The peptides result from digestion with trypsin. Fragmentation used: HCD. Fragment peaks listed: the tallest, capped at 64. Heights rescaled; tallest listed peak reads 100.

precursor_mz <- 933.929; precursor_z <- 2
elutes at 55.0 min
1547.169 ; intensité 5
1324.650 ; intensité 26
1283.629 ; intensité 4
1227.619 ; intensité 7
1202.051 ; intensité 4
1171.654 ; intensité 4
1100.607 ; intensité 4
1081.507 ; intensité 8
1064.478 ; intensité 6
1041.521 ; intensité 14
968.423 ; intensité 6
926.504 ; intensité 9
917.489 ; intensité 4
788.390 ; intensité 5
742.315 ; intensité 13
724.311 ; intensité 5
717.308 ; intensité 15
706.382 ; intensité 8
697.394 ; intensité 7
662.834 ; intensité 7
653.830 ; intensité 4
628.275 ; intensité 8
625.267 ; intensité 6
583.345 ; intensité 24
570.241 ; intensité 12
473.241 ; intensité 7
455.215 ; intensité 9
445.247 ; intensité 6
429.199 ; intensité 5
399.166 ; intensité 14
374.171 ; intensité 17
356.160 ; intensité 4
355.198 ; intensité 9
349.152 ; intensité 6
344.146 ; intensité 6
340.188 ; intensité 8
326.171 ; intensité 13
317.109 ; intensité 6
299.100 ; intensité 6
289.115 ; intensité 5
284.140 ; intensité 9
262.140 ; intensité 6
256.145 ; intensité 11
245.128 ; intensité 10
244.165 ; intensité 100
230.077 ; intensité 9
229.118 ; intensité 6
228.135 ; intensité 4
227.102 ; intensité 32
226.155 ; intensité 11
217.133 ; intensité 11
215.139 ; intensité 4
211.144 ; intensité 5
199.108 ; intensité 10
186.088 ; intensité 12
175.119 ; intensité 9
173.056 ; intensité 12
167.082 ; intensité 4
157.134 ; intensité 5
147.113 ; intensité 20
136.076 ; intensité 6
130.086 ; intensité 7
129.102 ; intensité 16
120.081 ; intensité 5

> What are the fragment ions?
129.102 (y1-H2O), 130.086 (y1-NH3), 147.113 (y1), 173.056 (b1), 199.108 (PE-CO internal), 211.144 (PL internal), 226.155 (y2-H2O), 227.102 (PE internal), 230.077 (b2), 244.165 (y2), 256.145 (PW-CO internal), 284.140 (PW internal), 289.115 (a3), 299.100 (b3-H2O), 317.109 (b3), 340.188 (PLE internal), 355.198 (y3-H2O), 399.166 (PWD internal), 583.345 (y5), 628.275 (PWDTQ internal), 653.830 (y11-H2O 2+), 662.834 (y11 2+), 697.394 (y6), 742.315 (PWDTQN internal), 1041.521 (y9), 1324.650 (y11)

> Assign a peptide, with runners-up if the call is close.
1. [+43.0058]-EGSPEPWDTQNPLEPK [0.99]

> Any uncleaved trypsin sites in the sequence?
There are none.